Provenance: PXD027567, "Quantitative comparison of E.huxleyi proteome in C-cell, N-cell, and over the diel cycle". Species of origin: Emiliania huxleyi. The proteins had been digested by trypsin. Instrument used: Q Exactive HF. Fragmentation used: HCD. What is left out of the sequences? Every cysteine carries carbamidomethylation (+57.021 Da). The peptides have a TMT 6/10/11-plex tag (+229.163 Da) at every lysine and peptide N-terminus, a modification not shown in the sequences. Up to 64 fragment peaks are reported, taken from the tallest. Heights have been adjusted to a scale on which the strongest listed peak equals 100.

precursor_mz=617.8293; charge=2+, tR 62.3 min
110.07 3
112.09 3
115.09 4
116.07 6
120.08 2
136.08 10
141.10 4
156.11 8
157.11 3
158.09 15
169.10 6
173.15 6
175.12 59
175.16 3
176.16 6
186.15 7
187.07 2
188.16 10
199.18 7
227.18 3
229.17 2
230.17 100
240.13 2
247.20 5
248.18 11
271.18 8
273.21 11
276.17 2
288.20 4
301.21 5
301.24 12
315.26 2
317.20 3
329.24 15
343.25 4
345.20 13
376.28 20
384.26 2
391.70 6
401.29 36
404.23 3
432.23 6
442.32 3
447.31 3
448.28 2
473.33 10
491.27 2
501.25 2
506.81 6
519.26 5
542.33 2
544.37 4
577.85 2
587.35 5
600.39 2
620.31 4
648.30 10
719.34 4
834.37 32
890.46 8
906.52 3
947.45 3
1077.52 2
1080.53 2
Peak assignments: 175.12 = y1 +R, 288.20 = y2 +L, 401.29 = y3 +I, 587.35 = y5 +AD, 890.46 = y8 +SSE, 345.20 = b1 +D, 432.23 = b2 +S, 519.26 = b3 +S, 648.30 = b4 +E, 719.34 = b5 +A, 834.37 = b6 +D, 947.45 = b7 +I, 157.11 = y1-H2O, 158.09 = y1-NH3, 271.18 = y2-NH3, 384.26 = y3-NH3, 501.25 = b3-H2O, 317.20 = a1, 404.23 = a2, 491.27 = a3, 620.31 = a4, 112.09 = R-NH3 immonium, 230.17 = cleaved tag
Putative peptide: DSSEADILR
Assignment confidence: 0.99
Runners-up: -
Calculated mass: 1233.6404 Da; Precursor mass error: +3.0 ppm; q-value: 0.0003; From protein: Fructose-1,6-bisphosphatase, cytosolic (EMIHUDRAFT_434018, R1FII8); Protein positions: 154-162; Organism: Emiliania huxleyi; Observed mass: 1233.644 Da